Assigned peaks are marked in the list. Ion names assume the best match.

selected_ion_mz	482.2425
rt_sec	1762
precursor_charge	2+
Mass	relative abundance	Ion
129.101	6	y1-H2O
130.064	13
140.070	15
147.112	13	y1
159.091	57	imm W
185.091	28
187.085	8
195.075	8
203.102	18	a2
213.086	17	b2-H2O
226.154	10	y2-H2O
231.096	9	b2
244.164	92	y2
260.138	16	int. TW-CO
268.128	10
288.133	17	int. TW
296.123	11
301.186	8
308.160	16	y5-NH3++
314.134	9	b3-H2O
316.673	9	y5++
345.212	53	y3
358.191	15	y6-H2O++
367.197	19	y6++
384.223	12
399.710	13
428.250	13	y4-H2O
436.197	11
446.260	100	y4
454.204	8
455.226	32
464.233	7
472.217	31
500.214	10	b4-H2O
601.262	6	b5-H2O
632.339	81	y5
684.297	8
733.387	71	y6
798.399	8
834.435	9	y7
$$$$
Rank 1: ETTWTTPK - 0.99
Modifications: none
Calculated mass: 962.4709 Da
Matched intensity: 74%
Backbone bonds with an ion: 7 of 7
Neutral mass: 962.470 Da
Order not fixed by the main ion series: none

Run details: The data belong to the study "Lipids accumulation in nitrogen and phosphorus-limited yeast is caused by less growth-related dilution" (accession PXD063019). Species in the dataset: Yarrowia lipolytica and Rhodotorula toruloides. Conditions of this sample: strain: IFO0880; material: cells; method: label-free data-dependent acquisition, Orbitrap Fusion Lumos. Cleaved with trypsin. Peptide fragmentation: HCD.